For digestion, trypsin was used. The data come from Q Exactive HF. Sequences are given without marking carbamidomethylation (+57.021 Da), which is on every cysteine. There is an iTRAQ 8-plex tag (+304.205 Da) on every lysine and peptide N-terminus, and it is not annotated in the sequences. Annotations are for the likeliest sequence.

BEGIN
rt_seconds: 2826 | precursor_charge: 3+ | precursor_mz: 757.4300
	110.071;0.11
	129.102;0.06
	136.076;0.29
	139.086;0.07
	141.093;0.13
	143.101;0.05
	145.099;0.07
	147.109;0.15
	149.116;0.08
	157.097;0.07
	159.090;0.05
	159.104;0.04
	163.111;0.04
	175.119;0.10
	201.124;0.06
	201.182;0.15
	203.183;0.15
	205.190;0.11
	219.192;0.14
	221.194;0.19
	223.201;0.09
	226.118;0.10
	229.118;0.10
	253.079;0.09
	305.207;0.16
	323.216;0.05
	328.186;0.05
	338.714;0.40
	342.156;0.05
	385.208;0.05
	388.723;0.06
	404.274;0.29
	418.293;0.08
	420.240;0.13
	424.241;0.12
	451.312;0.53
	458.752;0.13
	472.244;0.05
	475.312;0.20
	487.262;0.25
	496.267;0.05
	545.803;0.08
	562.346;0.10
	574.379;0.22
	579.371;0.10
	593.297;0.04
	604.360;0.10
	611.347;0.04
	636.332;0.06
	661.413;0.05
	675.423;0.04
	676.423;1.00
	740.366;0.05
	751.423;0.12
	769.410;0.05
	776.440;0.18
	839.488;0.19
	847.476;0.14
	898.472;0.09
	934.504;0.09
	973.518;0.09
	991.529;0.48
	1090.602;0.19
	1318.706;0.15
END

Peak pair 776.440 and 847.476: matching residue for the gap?
They sit 71.036 apart, and that matches alanine (A) (residue mass 71.037).

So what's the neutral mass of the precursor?
2269.268 Da, calculated as (m/z − 1.00728) × 3.

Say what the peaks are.
* 451.312 = y1
* 579.371 = y2
* 676.423 = y3
* 338.714 = y3++
* 839.488 = y4
* 420.240 = y4++
* 898.472 = y14++
* 404.274 = b1
* 475.312 = b2
* 574.379 = b3
* 661.413 = b4
* 776.440 = b5
* 847.476 = b6
* 934.504 = b7
* 991.529 = b8
* 1090.602 = b9
* 1318.706 = b11
* 562.346 = y2-NH3
* 973.518 = b8-H2O
* 751.423 = prec-H2O+++
* 129.102 = GV-CO internal
* 157.097 = GV internal
* 201.124 = LD-CO internal
* 226.118 = PQ internal
* 229.118 = LD internal
* 328.186 = VLD internal
* 385.208 = GVLD internal
* 136.076 = imm(Y)
* 305.207 = intact tag

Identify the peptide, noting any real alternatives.
* VAVSDASGVLDLYPQK: firm, 99%

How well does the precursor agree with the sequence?
That is an error of -4.3 ppm, since the calculated m/z is 757.4333.

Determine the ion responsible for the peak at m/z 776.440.
Ion: b5. m/z: 776.440. Corresponds to the first 5 residues (VAVSD), charge 1+.

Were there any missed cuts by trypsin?
Missed sites: 0.

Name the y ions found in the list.
y1, y2, y3, y4 and y14.